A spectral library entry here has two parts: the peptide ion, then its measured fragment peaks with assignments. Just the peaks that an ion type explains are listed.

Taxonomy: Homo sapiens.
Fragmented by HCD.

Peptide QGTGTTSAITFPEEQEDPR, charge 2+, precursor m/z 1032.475
[
175.119; 46 "y1"
186.087; 33 "b2"
270.105; 21 "b3-NH3"
272.172; 1000 "y2"
287.136; 35 "b3"
327.131; 25 "b4-NH3"
427.196; 37 "b5-H2O"
428.173; 42 "b5-NH3"
445.204; 20 "b5"
528.241; 28 "b6-H2O"
529.223; 32 "b6-NH3"
644.302; 45 "y5"
686.310; 78 "b8-H2O"
704.321; 42 "b8"
728.278; 42 "int(PEEQED)"
773.342; 28 "y6"
799.395; 83 "b9-H2O"
817.401; 60 "b9"
900.446; 47 "b10-H2O"
901.418; 20 "b10-NH3"
918.443; 29 "b10"
999.437; 820 "y8"
1023.473; 321 "precursor-H2O++"
1047.519; 42 "b11-H2O"
1146.507; 313 "y9"
1247.553; 752 "y10"
1360.633; 352 "y11"
1431.675; 214 "y12"
1518.705; 212 "y13"
1619.750; 154 "y14"
1720.805; 37 "y15"
1774.770; 83 "b17-H2O"
1777.809; 68 "y16"
1878.863; 35 "y17"
]
Certainty: 99%

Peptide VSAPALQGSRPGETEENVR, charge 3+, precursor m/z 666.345
[
155.082; 28 "int(PG)"
159.113; 35 "a2"
169.098; 468 "b2-H2O"
175.119; 75 "y1"
187.108; 43 "b2"
240.135; 257 "b3-H2O"
282.181; 48 "int(PAL)"
388.233; 41 "y3"
410.241; 29 "int(PALQ)"
500.249; 41 "y4-NH3"
580.631; 699 "y16+++"
593.795; 42 "y10++"
604.308; 146 "y17+++"
656.812; 121 "y12-H2O++"
721.343; 77 "y13-NH3++"
729.854; 513 "y13++"
747.369; 29 "y6"
786.395; 451 "y14++"
821.913; 560 "y15++"
861.433; 35 "y16-H2O++"
862.420; 32 "b17++"
870.440; 1000 "y16++"
897.446; 44 "y17-NH3++"
905.959; 230 "y17++"
949.475; 407 "y18++"
1030.475; 89 "y9"
]
Certainty: 99%